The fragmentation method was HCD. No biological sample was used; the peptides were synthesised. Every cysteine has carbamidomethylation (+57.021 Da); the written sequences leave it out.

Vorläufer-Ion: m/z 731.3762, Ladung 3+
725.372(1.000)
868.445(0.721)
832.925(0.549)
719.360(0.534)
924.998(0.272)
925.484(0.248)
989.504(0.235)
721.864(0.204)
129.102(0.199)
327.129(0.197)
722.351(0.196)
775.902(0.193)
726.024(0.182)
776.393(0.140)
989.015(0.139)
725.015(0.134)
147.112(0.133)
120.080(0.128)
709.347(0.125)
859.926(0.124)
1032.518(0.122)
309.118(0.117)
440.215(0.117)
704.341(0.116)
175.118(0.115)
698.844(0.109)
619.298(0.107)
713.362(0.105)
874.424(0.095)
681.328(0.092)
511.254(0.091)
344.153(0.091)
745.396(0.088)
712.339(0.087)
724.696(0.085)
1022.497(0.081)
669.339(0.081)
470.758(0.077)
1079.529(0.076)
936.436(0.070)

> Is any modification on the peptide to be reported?
The answer is no.

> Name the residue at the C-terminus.
Arginine [R].

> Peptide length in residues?
Its length is 19 residues.

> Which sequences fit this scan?
QSQLANLTVCHPAWSAPRR
Estimated confidence: near certain

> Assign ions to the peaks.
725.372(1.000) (p-H2O+++)
868.445(0.721) (y15++)
832.925(0.549) (y14++)
719.360(0.534) (y12++)
924.998(0.272) (y16++)
925.484(0.248) (?)
989.504(0.235) (?)
721.864(0.204) (?)
129.102(0.199) (?)
327.129(0.197) (b3-NH3)
722.351(0.196) (?)
775.902(0.193) (y13++)
726.024(0.182) (?)
776.393(0.140) (?)
989.015(0.139) (y17++)
725.015(0.134) (?)
147.112(0.133) (?)
120.080(0.128) (?)
709.347(0.125) (?)
859.926(0.124) (y15-NH3++)
1032.518(0.122) (y18++)
309.118(0.117) (?)
440.215(0.117) (b4-NH3)
704.341(0.116) (?)
175.118(0.115) (y1)
698.844(0.109) (?)
619.298(0.107) (y10++)
713.362(0.105) (?)
874.424(0.095) (b16-NH3++)
681.328(0.092) (?)
511.254(0.091) (b5-NH3)
344.153(0.091) (b3)
745.396(0.088) (?)
712.339(0.087) (?)
724.696(0.085) (?)
1022.497(0.081) (?)
669.339(0.081) (?)
470.758(0.077) (y8++)
1079.529(0.076) (?)
936.436(0.070) (?)

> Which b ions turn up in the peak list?
b3.

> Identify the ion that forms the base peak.
Identity of m/z 725.372: p-H2O+++ - the whole peptide after loss of water.

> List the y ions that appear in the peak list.
y1, y8, y10, y12, y13, y14, y15, y16, y17 and y18.